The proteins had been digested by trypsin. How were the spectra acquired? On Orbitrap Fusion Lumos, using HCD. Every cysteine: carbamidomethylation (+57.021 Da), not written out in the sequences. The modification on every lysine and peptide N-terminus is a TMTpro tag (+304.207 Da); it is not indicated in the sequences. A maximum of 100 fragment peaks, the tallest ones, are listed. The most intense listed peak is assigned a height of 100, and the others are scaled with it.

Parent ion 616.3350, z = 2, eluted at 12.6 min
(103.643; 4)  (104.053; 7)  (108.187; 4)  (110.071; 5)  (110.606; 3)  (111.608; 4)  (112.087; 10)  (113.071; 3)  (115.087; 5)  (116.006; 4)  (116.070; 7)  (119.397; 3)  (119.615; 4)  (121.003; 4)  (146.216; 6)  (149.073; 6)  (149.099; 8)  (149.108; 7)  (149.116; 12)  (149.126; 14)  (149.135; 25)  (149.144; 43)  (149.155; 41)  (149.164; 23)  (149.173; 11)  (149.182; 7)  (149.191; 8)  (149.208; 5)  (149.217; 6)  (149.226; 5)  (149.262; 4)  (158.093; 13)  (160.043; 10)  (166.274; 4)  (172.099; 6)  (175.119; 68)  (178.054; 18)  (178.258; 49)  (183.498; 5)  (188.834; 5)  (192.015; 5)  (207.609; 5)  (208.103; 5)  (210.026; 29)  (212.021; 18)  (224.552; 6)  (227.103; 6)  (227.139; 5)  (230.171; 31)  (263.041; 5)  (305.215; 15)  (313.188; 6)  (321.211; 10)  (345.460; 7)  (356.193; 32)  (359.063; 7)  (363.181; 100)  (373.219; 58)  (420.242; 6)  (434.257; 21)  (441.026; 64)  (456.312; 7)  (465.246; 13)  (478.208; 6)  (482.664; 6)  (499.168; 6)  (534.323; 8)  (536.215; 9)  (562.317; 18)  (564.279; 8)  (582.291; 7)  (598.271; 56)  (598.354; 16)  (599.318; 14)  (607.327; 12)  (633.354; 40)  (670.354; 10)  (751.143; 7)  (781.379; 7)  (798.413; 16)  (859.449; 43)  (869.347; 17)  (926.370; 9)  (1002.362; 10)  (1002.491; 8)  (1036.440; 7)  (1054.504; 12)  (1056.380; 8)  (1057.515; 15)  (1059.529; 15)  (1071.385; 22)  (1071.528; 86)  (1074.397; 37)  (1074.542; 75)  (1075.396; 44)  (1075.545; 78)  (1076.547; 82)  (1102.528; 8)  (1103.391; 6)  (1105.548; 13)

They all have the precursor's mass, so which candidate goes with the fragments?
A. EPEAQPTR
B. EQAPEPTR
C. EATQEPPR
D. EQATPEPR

Choice B (EQAPEPTR). Ion matches (b and y): 5 for A, 9 for B, 3 for C and 7 for D.

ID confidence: 0.98
Identified fragments: {"R-17 immonium": 112.087, "y1-17": 158.093, "y1": 175.119, "tag ion": 305.215, "y3-17": 356.193, "y3": 373.219, "b1": 434.257, "a2": 534.323, "b2": 562.317, "y5-17": 582.291, "y5": 599.318, "precursor-18^2": 607.327, "b3": 633.354, "y6": 670.354, "y7-17": 781.379, "y7": 798.413, "b5": 859.449}